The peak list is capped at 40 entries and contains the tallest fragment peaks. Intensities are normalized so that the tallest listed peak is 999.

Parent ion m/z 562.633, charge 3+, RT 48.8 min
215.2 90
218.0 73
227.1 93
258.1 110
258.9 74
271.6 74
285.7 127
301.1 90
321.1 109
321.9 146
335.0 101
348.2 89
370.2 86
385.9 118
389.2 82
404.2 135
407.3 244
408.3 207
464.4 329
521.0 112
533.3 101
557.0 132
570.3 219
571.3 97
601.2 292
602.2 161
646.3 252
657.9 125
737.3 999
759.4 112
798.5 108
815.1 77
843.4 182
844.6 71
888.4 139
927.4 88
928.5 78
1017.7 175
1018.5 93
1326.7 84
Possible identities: {"RLHYVEEILEEQK": 0.99}
Chemical formula: C75H120N20O24
Observed mass: 1684.877 Da
Peaks accounted for:
mz,ion
404.2,y3
533.3,y4
646.3,y5
759.4,y6
888.4,y7
1017.7,y8
407.3,b3
570.3,b4
285.7,b4++
798.5,b6
927.4,b7
464.4,b7++
521.0,b8++
258.1,y2-NH3
389.2,b3-H2O
557.0,precursor-H2O+++
571.3,b4 iso1

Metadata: The sample is from Arabidopsis thaliana. Conditions of this sample: genotype: DCS5 overexpression (YFP tag); treatment: immunoprecipitation bait DCS5 (YFP tag). Proteolytic enzyme: trypsin. The instrument was Orbitrap Fusion, and the fragmentation method was HCD. Low-resolution MS/MS; allow 0.5 m/z on fragment masses.